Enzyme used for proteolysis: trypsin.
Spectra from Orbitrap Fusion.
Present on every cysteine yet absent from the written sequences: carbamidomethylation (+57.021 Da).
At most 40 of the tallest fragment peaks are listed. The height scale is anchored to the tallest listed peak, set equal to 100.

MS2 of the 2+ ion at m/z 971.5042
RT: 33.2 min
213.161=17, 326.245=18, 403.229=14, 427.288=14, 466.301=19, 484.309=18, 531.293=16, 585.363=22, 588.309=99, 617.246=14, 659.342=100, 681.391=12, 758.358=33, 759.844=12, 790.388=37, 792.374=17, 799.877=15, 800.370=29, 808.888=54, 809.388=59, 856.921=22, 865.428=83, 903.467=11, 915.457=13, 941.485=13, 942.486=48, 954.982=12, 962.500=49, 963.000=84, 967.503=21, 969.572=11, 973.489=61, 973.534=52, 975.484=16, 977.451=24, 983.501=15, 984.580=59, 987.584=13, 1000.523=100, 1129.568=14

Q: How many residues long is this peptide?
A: Its length is 18 residues.

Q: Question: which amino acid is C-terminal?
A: R, that is, arginine.

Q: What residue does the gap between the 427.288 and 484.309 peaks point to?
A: The interval measures 57.021 and matches glycine (G), residue mass 57.021.

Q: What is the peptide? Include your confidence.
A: IVITGTNNEPLMAGQDIR - very high

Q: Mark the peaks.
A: 659.342 -> y6, 1000.523 -> y9, 588.309 -> y5, 963.000 -> precursor-NH3^2, 865.428 -> y16^2, 809.388 -> y15^2+i, 808.888 -> y15^2, 962.500 -> precursor-H2O^2, 942.486 -> b9, 790.388 -> y7, 758.358 -> y14^2, 800.370 -> y15-NH3^2, 585.363 -> b6, 856.921 -> y16-NH3^2, 466.301 -> b5-H2O, 326.245 -> b3, 484.309 -> b5, 213.161 -> b2, 531.293 -> y4, 799.877 -> y15-H2O^2, 983.501 -> y9-NH3, 1129.568 -> y10, 403.229 -> y3, 427.288 -> b4, 681.391 -> b7-H2O, 903.467 -> y8

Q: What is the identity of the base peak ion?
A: m/z 659.342, ion y6, the last 6 residues (AGQDIR), charge 1+.

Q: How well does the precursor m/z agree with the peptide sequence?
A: Calculation gives m/z 971.5068, hence an error of -2.6 ppm.

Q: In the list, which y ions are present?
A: y3, y4, y5, y6, y7, y8, y9, y10, y14, y15 and y16.

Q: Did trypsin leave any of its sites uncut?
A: None present.